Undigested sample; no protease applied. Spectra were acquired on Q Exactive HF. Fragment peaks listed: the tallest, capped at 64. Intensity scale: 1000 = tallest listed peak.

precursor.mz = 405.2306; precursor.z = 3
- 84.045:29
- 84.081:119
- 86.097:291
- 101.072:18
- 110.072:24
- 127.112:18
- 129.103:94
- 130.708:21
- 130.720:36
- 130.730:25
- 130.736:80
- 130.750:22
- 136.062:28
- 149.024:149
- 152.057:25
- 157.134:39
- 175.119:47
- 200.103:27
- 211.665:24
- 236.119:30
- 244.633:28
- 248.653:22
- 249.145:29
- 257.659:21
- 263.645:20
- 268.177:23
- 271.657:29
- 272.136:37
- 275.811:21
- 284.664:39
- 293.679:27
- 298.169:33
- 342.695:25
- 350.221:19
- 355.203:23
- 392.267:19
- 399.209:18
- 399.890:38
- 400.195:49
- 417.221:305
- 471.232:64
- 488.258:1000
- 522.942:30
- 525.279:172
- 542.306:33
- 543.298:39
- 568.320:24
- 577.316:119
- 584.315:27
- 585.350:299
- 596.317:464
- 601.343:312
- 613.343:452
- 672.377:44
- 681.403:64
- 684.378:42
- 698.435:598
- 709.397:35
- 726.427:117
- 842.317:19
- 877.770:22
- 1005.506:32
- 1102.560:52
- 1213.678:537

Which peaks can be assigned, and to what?
488.26 is y4 | 698.44 is a6 | 1213.68 is p | 596.32 is b5-NH3 | 613.34 is b5 | 601.34 is y5 | 417.22 is y3 | 585.35 is a5 | 86.10 is imm(L/I) | 525.28 is b4-NH3 | 84.08 is imm(K-NH3) | 726.43 is b6 | 471.23 is y4-NH3 | 400.20 is y3-NH3 | 175.12 is y1 | 672.38 is y6 | 543.30 is y9^2+ | 272.14 is y2-NH3 | 709.40 is b6-NH3 | 542.31 is b4 | 298.17 is b5-H2O^2+ | 236.12 is y4-NH3^2+ | 271.66 is b4^2+ | 84.05 is imm(E-H2O) | 244.63 is y4^2+ | 584.32 is y5-NH3 | 200.10 is internal AQ | 268.18 is b2-NH3 | 355.20 is b6-NH3^2+ | 101.07 is imm(Q) | 399.21 is y3-H2O

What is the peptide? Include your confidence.
KRQEAIAQNR 99%

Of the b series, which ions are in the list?
b4, b5 and b6.

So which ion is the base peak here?
m/z 488.258 represents y4, namely the last 4 residues (AQNR), charge 1+.

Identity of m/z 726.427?
Peak at m/z 726.427, assigned b6: the first 6 residues (KRQEAI), charge 1+.